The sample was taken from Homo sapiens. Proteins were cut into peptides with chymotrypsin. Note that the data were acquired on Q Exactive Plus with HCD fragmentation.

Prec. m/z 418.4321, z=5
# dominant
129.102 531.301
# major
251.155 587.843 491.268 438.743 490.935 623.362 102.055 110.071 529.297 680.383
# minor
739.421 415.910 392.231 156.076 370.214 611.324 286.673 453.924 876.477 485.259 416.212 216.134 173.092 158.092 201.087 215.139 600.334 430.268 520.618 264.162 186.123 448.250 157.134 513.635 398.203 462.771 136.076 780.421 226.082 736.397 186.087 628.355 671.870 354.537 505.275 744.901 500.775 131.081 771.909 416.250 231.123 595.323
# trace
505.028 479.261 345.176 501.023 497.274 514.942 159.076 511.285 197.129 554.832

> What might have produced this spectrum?
ASKEIAENALGKHKERIGH [near certain, 99%]

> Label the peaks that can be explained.
531.301 is y9(2+), 587.843 is y10(2+), 438.743 is y7(2+), 623.362 is y11(2+), 102.055 is Imm-E, 110.071 is Imm-H, 529.297 is b5, 680.383 is y12(2+), 739.421 is y6, 415.910 is y11(3+), 392.231 is y10(3+), 156.076 is y1, 370.214 is y6(2+), 611.324 is y5, 453.924 is y12(3+), 876.477 is y7, 416.212 is b4, 216.134 is internal-SK, 173.092 is internal-AE-CO, 158.092 is internal-NA-CO, 201.087 is internal-AE, 600.334 is b6, 520.618 is y14(3+), 186.123 is internal-GK, 398.203 is b4-H2O, 780.421 is y14(2+), 736.397 is y13-NH3(2+), 186.087 is internal-NA, 671.870 is y12-NH3(2+), 354.537 is y9(3+), 744.901 is y13(2+), 131.081 is a2, 771.909 is y14-NH3(2+), 345.176 is internal-SKE, 159.076 is b2, 511.285 is b5-H2O